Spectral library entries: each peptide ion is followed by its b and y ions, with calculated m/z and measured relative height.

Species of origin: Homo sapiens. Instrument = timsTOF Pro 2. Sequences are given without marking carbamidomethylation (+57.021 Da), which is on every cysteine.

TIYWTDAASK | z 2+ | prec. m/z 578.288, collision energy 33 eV
305.1819 64 y3
378.2024 50 b3
491.2460 40 y5
592.2937 100 y6
665.3293 41 b5
778.3730 39 y7
941.4363 35 y8
1054.5204 49 y9

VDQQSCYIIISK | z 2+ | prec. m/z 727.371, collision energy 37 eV
234.1448 91 y2
343.1612 98 b3
347.2289 69 y3
460.3130 81 y4
471.2198 80 b4
558.2518 53 b5
573.3970 76 y5
736.4603 50 y6
881.3458 61 b7
896.4910 44 y7
983.5230 100 y8
994.4299 59 b8
1107.5139 35 b9
1111.5817 59 y9
1354.6671 65 y11

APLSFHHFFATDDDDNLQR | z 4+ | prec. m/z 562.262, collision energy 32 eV
303.1775 62 y2
369.2133 47 b4
416.2616 100 y3
469.2376 36 b8++
530.3045 43 y4
542.7718 51 b9++
578.2903 54 b10++
645.3315 29 y5
653.3406 39 b6
743.8411 11 b13++
790.3995 32 b7
801.3546 42 b14++
858.8681 56 b15++
875.3854 28 y7
937.4679 26 b8
1155.5735 26 b10

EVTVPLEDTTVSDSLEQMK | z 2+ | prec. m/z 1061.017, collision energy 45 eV
278.1533 86 y2
330.1660 100 b3
429.2344 55 b4
648.3385 8 y5
735.3705 87 y6
850.3975 88 y7
937.4295 48 y8
1137.5457 50 y10
1184.6045 48 b11
1238.5933 50 y11
1353.6202 64 y12

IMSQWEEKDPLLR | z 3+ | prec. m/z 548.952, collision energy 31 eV
401.2871 21 y3
498.3398 100 y4
500.2771 33 y8++
593.3168 25 y9++
613.3668 27 y5
657.3461 28 y10++
700.8621 33 y11++
741.4617 11 y6
766.3823 30 y12++
870.5043 40 y7
904.3869 18 b7
999.5469 21 y8
1185.6262 14 y9
1357.6456 17 b11

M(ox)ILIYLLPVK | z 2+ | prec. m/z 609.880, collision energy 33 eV
343.2340 87 y3
374.2108 100 b3
456.3181 77 y4
569.4021 93 y5
650.3582 62 b5
732.4655 62 y6
763.4423 52 b6
845.5495 72 y7
876.5263 62 b7
958.6335 74 y8
1071.7177 54 y9

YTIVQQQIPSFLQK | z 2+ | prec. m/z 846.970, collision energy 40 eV
275.1714 66 y2
378.2024 63 b3
477.2708 43 b4
535.3239 43 y4
605.3293 37 b5
622.3559 36 y5
719.4086 100 y6
733.3879 32 b6
832.4927 49 y7
861.4465 56 b7
960.5513 45 y8
974.5306 31 b8
1071.5834 42 b9
1088.6099 63 y9
1216.6685 30 y10
1305.6837 28 b11
1315.7368 38 y11
1418.7678 28 b12